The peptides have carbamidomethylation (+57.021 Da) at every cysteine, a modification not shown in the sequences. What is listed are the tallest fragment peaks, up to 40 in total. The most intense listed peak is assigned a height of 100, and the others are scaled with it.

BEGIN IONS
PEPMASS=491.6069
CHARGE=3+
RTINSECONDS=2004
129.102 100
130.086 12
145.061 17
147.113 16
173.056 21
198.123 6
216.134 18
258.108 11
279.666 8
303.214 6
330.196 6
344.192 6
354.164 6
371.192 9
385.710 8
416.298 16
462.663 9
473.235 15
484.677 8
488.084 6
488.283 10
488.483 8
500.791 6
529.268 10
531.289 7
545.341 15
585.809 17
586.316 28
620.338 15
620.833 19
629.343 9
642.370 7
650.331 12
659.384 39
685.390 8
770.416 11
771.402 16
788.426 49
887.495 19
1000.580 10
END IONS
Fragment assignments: y1-H2O at 129.102; y1-NH3 at 130.086; y1 at 147.113; b2-H2O at 198.123; b2 at 216.134; QE internal at 258.108; y2 at 303.214; y5²⁺ at 330.196; b3 at 344.192; QEL internal at 371.192; y6-H2O²⁺ at 385.710; y3 at 416.298; b4 at 473.235; y8²⁺ at 500.791; y4 at 545.341; b10²⁺ at 585.809; b5 at 586.316; y10-H2O²⁺ at 620.338; y10-NH3²⁺ at 620.833; y10²⁺ at 629.343; y5 at 659.384; b6 at 685.390; y6-H2O at 770.416; y6-NH3 at 771.402; y6 at 788.426; y7 at 887.495; y8 at 1000.580
Shortlist:
  SKQELVENEIRK (confidence 99%)
Modifications: none; Molecular formula: C62H109N19O22; Calculated mass: 1471.7995 Da; Intensity explained: 79%; Backbone bonds with an ion: 10 of 11; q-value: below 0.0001; Protein match: 28S ribosomal protein S18c, mitochondrial (LOC113494957, A0A7E5VLY6); Taxon: Trichoplusia ni

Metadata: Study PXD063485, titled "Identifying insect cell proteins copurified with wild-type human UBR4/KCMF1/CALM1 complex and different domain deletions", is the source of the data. Material from Trichoplusia ni was analysed. Recorded for this sample: strain: High Five cells; material: purified recombinant human UBR4/KCMF1/CALM1 complex with copurified insect proteins; extract: HisTrap affinity and size-exclusion purification. Enzyme used for proteolysis: trypsin. Setup: Orbitrap Exploris 480, HCD.